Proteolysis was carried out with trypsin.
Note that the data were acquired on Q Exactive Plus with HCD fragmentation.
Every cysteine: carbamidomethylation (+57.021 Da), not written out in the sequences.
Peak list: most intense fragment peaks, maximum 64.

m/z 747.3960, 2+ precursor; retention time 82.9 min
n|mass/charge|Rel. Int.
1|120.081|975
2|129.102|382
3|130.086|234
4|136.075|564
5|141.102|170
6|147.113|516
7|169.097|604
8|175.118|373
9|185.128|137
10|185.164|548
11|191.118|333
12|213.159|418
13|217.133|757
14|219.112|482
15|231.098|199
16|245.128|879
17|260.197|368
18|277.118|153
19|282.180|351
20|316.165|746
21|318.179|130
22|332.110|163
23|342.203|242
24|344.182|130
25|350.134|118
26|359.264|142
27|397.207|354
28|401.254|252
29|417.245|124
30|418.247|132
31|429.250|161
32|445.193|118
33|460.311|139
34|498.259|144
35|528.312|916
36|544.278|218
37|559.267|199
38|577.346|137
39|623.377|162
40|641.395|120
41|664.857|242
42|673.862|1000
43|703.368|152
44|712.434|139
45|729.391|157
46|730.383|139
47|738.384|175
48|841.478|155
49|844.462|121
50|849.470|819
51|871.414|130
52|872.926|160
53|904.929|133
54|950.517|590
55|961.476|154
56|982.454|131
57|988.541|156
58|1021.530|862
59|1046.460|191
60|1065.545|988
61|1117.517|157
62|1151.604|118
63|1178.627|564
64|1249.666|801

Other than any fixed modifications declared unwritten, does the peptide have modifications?
No, none.

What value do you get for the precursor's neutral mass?
1492.777 Da, i.e. (m/z − 1.00728) × 2.

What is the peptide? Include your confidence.
FPALDTPEYTVLK
Est. probability: 99%

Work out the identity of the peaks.
  147.113 y1 +K
  260.197 y2 +L
  359.264 y3 +V
  460.311 y4 +T
  623.377 y5 +Y
  849.470 y7 +PE
  950.517 y8 +T
  1065.545 y9 +D
  1178.627 y10 +L
  1249.666 y11 +A
  673.862 y12^2 +P
  245.128 b2 +FP
  316.165 b3 +A
  429.250 b4 +L
  544.278 b5 +D
  871.414 b8 +TPE
  129.102 y1-H2O
  130.086 y1-NH3
  664.857 y12-H2O^2
  1117.517 b10-H2O
  217.133 a2
  401.254 a4
  738.384 parent-H2O^2
  141.102 int. PA-CO
  169.097 int. PA
  185.128 int. AL
  185.164 int. VL-CO
  213.159 int. VL
  282.180 int. PAL
  397.207 int. PALD
  703.368 int. PEYTVL
  120.081 imm(F)
  136.075 imm(Y)

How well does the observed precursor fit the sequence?
Referenced to the computed m/z of 747.3979, the error is -2.6 ppm.